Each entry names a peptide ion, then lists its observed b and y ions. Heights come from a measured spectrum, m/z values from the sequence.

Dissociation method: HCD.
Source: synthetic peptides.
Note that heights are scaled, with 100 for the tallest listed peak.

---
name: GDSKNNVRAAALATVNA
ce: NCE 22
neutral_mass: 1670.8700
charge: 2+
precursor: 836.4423
ions:
- [1468.787, 8, "b15"]
- [1369.718, 7, "b14"]
- [1284.702, 5, "y13"]
- [1268.671, 19, "b13"]
- [1197.633, 21, "b12"]
- [1084.549, 13, "b11"]
- [1013.512, 7, "b10"]
- [957.548, 6, "y10"]
- [871.438, 4, "b8"]
- [791.918, 99, "b16^2"]
- [750.418, 66, "y15^2"]
- [734.897, 100, "b15^2"]
- [715.337, 3, "b7"]
- [685.363, 76, "b14^2"]
- [659.372, 6, "y7"]
- [634.839, 27, "b13^2"]
- [599.320, 16, "b12^2"]
- [588.335, 8, "y6"]
- [475.251, 15, "y5"]
- [404.214, 16, "y4"]
- [303.166, 7, "y3"]
- [204.098, 18, "y2"]

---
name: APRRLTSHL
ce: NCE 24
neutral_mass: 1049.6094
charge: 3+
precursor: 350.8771
ions:
- [460.265, 100, "b8^2"]
- [391.735, 10, "b7^2"]
- [241.153, 2, "b4^2"]
- [132.102, 15, "y1"]

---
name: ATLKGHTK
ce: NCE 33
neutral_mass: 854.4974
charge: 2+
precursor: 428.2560
ions:
- [784.468, 12, "y7"]
- [709.399, 13, "b7"]
- [683.420, 62, "y6"]
- [608.352, 18, "b6"]
- [570.336, 100, "y5"]
- [471.293, 7, "b5"]
- [442.241, 84, "y4"]
- [392.737, 36, "y7^2"]
- [385.219, 17, "y3"]
- [355.203, 9, "b7^2"]
- [342.214, 29, "y6^2"]
- [304.679, 5, "b6^2"]
- [286.176, 2, "b3"]
- [285.672, 10, "y5^2"]
- [248.160, 38, "y2"]
- [173.092, 37, "b2"]
- [147.113, 62, "y1"]

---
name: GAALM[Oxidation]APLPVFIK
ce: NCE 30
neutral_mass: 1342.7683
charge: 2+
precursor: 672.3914
ions:
- [1144.680, 4, "y10"]
- [1031.596, 42, "y9"]
- [884.560, 67, "y8"]
- [813.523, 100, "y7"]
- [741.396, 3, "b8"]
- [716.471, 5, "y6"]
- [603.386, 45, "y5"]
- [572.844, 4, "y10^2"]
- [531.260, 9, "b6"]
- [516.302, 4, "y9^2"]
- [460.222, 8, "b5"]
- [407.265, 23, "y3"]
- [313.187, 12, "b4"]
- [260.197, 6, "y2"]
- [200.103, 43, "b3"]
- [147.113, 8, "y1"]
- [129.066, 7, "b2"]